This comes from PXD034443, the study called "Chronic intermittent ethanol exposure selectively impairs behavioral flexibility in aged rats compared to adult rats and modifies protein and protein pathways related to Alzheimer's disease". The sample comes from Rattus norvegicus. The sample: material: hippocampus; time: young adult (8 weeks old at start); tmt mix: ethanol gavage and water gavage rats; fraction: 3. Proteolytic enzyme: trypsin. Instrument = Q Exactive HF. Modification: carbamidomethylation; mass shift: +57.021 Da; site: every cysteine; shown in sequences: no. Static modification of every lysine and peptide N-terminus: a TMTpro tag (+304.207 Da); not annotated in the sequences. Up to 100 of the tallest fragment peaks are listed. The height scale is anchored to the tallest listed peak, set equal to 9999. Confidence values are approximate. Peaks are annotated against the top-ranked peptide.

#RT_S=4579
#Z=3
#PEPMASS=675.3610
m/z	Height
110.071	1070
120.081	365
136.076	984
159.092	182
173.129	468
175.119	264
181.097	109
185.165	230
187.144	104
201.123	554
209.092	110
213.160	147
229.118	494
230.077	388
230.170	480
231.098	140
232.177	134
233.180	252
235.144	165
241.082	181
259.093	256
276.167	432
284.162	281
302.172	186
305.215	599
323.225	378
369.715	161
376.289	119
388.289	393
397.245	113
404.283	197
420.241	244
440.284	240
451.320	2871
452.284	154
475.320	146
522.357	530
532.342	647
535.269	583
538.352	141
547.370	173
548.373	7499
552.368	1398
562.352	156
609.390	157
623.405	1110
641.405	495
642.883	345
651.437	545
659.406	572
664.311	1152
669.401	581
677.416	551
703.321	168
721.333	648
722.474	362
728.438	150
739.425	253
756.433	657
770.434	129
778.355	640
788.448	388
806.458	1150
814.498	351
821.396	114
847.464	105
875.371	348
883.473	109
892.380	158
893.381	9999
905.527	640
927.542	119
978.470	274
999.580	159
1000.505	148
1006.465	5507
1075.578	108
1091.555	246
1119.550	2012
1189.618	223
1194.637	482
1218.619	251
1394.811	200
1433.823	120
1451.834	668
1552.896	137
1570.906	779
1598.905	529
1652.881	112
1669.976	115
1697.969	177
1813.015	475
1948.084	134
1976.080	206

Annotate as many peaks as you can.
| m/z | ion |
|---|---|
| 451.320 | y_1 |
| 548.373 | y_2 |
| 677.416 | y_3 |
| 806.458 | y_4 |
| 905.527 | y_5 |
| 420.241 | b_1 |
| 535.269 | b_2 |
| 664.311 | b_3 |
| 721.333 | b_4 |
| 778.355 | b_5 |
| 893.381 | b_6 |
| 1006.465 | b_7 |
| 1119.550 | b_8 |
| 1218.619 | b_9 |
| 659.406 | y_3-H2O |
| 788.448 | y_4-H2O |
| 703.321 | b_4-H2O |
| 875.371 | b_6-H2O |
| 978.470 | a_7 |
| 1091.555 | a_8 |
| 185.165 | int LV-CO |
| 201.123 | int DL-CO |
| 213.160 | int LV |
| 229.118 | int DL |
| 230.077 | int GGD |
| 231.098 | int EE-CO |
| 241.082 | int EE-H2O |
| 259.093 | int EE |
| 305.215 | cleaved tag |

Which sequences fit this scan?
#1 DDEGGDLLVEEPK (confidence 99%)